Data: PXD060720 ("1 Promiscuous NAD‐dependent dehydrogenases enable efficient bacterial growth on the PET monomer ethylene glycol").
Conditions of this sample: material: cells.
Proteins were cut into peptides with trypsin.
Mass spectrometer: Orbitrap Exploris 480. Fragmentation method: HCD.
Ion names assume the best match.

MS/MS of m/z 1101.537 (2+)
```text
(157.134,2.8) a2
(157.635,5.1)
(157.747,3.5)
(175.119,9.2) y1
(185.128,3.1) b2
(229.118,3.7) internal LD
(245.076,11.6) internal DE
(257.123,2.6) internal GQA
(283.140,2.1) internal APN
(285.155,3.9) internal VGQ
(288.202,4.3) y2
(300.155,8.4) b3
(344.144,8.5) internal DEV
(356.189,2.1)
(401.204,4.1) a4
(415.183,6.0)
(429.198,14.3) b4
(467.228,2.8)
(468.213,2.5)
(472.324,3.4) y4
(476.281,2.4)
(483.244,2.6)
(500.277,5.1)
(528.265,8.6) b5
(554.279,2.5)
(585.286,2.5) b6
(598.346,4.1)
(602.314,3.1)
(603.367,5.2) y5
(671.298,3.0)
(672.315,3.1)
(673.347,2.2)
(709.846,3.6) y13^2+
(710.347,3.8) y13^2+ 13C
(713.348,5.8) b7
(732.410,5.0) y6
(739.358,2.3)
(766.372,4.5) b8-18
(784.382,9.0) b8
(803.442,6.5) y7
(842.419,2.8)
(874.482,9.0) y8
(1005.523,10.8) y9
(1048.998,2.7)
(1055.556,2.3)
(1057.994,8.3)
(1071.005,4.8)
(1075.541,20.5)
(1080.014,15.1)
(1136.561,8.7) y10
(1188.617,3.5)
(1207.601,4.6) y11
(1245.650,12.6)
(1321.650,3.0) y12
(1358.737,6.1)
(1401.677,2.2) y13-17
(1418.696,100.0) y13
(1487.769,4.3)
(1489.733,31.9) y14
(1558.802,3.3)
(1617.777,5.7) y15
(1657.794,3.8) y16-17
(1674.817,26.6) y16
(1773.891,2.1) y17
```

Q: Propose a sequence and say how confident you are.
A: ALDEVGQAPNAMMAAEMAIIR - 0.99